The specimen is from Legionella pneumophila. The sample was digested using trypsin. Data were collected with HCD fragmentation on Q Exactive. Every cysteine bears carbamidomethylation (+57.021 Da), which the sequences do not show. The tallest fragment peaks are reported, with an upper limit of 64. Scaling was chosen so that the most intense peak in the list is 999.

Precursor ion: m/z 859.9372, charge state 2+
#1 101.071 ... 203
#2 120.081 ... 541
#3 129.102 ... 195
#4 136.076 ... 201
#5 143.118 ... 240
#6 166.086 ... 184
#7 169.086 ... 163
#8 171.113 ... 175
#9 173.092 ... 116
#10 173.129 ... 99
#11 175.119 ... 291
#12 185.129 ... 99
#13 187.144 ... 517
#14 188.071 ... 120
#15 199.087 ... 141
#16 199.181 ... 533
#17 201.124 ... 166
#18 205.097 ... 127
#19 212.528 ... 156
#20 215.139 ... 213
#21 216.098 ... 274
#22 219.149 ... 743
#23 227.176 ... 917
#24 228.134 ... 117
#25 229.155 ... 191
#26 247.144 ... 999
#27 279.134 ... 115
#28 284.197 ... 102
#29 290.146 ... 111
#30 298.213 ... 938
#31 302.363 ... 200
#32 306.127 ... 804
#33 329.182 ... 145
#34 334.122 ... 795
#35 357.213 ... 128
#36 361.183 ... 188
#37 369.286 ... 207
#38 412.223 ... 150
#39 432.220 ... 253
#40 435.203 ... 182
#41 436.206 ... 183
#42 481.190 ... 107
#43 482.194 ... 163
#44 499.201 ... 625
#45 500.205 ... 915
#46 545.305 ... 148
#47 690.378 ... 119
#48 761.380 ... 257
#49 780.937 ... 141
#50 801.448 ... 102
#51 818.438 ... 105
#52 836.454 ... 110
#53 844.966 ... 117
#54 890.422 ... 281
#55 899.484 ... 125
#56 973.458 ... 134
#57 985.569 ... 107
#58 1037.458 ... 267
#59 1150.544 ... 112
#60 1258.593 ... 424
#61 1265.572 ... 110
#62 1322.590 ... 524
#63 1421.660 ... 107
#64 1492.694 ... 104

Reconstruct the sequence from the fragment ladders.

The uncharged mass of the precursor at m/z 859.9372 (2+) is 1717.860 Da.

The y series is read from the C-terminus and starts from water plus a proton (19.018):
y1 175.119: +156.101 = R
y2 290.146: +115.027 = D
y3 361.183: +71.037 = A
y4 432.220: +71.037 = A
y5 545.305: +113.085 = L/I
y7 761.380: +216.075 = tentatively D + T, or E + S, order unknown
y8 890.422: +129.042 = E
y9 1037.458: +147.036 = M(+15.99)
y10 1150.544: +113.086 = L/I
y11 1265.572: +115.028 = D
y12 1322.590: +57.018 = G
y13 1421.660: +99.070 = V
y14 1492.694: +71.034 = A
From the end of the y ladder to the whole peptide (MH+): 226.17 = tentatively L/I + L/I

Series: b; read from: N-terminus; start: a proton (1.007):
b2 227.176: +226.169 = tentatively L/I + L/I
b3 298.213: +71.037 = A

Combined: (226.169 Da)AVGDLM[+15.9949]E(216.075 Da)LAADR. These steps give only the mass of each gap. L = Leu or Ile.

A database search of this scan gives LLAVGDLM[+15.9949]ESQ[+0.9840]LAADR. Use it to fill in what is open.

LL weighs 226.168, for the gap of 226.169.
SQ[+0.9840] weighs 216.075, for the gap of 216.075.
Total: 1717.856 Da calculated, 1717.860 Da from the precursor.

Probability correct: 0.98
Assigned peaks: 175.119 = y1 | 199.181 = a2 | 227.176 = b2 | 228.134 = internal-AVG | 284.197 = internal-LAV | 290.146 = y2 | 298.213 = b3 | 361.183 = y3 | 432.220 = y4 | 545.305 = y5 | 761.380 = y7 | 890.422 = y8 | 973.458 = y9-CH4SO | 1037.458 = y9 | 1150.544 = y10 | 1258.593 = y12-CH4SO | 1265.572 = y11 | 1322.590 = y12 | 1421.660 = y13 | 1492.694 = y14